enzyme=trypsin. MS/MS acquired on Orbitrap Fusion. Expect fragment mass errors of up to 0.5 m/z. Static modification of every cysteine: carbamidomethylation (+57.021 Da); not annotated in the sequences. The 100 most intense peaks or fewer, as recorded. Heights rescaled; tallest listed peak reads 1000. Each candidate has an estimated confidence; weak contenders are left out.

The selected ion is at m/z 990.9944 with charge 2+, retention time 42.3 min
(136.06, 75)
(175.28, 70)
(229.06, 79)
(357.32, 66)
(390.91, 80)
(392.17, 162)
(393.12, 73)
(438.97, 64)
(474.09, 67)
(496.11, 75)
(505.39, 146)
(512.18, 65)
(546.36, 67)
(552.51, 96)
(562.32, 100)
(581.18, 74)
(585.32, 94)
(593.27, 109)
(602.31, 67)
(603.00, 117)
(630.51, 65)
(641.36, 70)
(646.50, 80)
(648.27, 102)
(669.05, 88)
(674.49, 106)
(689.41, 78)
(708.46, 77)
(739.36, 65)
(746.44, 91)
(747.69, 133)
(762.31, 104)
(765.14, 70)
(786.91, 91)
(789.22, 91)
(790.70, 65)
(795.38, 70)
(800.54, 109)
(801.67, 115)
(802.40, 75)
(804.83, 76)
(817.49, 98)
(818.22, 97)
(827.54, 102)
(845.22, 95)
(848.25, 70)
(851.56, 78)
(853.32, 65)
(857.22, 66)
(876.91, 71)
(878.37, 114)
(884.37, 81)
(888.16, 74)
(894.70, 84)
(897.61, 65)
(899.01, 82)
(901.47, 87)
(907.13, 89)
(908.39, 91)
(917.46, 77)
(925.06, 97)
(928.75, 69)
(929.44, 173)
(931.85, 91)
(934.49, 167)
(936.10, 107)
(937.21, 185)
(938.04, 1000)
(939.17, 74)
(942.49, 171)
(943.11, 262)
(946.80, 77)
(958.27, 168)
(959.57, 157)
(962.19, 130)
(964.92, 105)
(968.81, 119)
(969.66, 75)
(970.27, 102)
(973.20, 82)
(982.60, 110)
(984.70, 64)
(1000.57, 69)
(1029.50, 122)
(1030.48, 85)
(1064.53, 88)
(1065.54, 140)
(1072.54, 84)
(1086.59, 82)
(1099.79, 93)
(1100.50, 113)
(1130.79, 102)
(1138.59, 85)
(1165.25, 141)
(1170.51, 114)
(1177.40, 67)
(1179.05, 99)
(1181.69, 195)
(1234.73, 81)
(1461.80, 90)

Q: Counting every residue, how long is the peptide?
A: Number of residues: 17.

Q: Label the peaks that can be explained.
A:
674.49	y6
1064.53	y9
1234.73	y11
229.06	b2
392.17	b3
505.39	b4
747.69	b6
917.46	b8
602.31	b5-NH3
800.54	b7-H2O
790.70	a7
136.06	immonium Y

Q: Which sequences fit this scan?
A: DLYINQAVQM[Oxidation]DISGNRK (confidence 99%)

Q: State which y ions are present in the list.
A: y6, y9 and y11.

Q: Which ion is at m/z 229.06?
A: m/z 229.06 is identified as b2, representing the first 2 residues (DL), charge 1+.

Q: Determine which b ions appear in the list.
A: b2, b3, b4, b6 and b8.

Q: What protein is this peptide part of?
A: Small ribosomal subunit protein eS7y (RPS7B, Q9M885), residues 43 to 59.